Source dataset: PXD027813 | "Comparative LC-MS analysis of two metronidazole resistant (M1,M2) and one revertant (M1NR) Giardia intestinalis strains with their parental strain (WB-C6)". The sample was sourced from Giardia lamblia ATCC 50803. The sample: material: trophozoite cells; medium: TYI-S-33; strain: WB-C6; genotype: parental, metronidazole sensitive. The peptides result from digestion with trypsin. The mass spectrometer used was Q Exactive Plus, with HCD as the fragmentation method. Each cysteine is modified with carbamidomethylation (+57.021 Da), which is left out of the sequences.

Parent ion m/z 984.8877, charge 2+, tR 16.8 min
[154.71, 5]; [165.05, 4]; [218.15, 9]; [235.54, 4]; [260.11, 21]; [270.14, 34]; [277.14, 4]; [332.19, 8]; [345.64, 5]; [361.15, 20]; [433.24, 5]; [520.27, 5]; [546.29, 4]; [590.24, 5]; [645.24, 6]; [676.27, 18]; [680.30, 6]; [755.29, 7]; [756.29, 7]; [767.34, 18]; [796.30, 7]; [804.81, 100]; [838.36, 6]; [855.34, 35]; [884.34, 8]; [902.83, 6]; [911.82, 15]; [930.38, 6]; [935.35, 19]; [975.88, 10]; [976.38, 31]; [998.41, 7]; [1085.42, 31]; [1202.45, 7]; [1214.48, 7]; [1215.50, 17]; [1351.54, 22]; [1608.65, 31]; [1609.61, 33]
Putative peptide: VCTPCHESCASCSTNAK
Assignment confidence: 0.99
Not ruled out: nothing close
Mods: only the fixed ones | Chemical formula: C74H121N25O30S4 | Calculated monoisotopic mass: 1967.7594 Da | Mass error: +0.7 ppm | Bond coverage: 16 of 16
Fragment assignments: 218.15 (y2 +AK), 332.19 (y3 +N), 433.24 (y4 +T), 520.27 (y5 +S), 680.30 (y6 +C), 767.34 (y7 +S), 838.36 (y8 +A), 998.41 (y9 +C), 1085.42 (y10 +S), 1214.48 (y11 +E), 1351.54 (y12 +H), 676.27 (y12++), 756.29 (y13++ +C), 1608.65 (y14 +P), 804.81 (y14++), 855.34 (y15++ +T), 935.35 (y16++ +C), 260.11 (b2 +VC), 361.15 (b3 +T), 755.29 (b6 +PCH), 884.34 (b7 +E), 1202.45 (b10 +SCA), 645.24 (b11++ +S), 911.82 (b16++), 796.30 (y14-NH3++), 902.83 (b16-H2O++), 975.88 (parent-H2O++), 976.38 (parent-NH3++)